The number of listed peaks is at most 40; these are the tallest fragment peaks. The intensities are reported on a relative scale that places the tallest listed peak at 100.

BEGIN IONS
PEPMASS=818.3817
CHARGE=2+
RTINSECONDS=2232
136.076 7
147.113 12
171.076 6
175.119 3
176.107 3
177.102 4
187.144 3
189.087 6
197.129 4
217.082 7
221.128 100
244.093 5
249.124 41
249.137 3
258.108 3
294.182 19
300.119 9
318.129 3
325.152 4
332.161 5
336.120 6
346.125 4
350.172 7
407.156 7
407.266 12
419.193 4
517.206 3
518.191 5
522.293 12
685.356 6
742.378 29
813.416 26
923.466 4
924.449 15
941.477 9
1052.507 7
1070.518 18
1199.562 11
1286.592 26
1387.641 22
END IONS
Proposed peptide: TFTSEEQAGYDLFK (99%)
Mods: none
Formula: C74H106N16O26
Monoisotopic mass: 1634.7464 Da
Error: +1.5 ppm
Share of listed intensity explained: 92%
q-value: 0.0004
Neutral mass: 1634.749 Da
Specificity: one end was not made by the enzyme
Fragment ions: immonium Y 136.076, y1 147.113, internal TS-H2O 171.076, internal TS 189.087, internal SE 217.082, a2 221.128, b2 249.124, internal EQ 258.108, y2 294.182, internal TSE-H2O 300.119, internal TSE 318.129, b3-H2O 332.161, internal GYD 336.120, internal SEE 346.125, b3 350.172, internal AGYD 407.156, y3 407.266, b4-H2O 419.193, y4 522.293, y5 685.356, y6 742.378, y7 813.416, y8-H2O 923.466, y8-NH3 924.449, y8 941.477, y9-H2O 1052.507, y9 1070.518, y10 1199.562, y11 1286.592, y12 1387.641

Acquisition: The analysed material came from Flavobacterium johnsoniae UW101. Digestion protease: trypsin. The mass spectrometer was Orbitrap Fusion Lumos.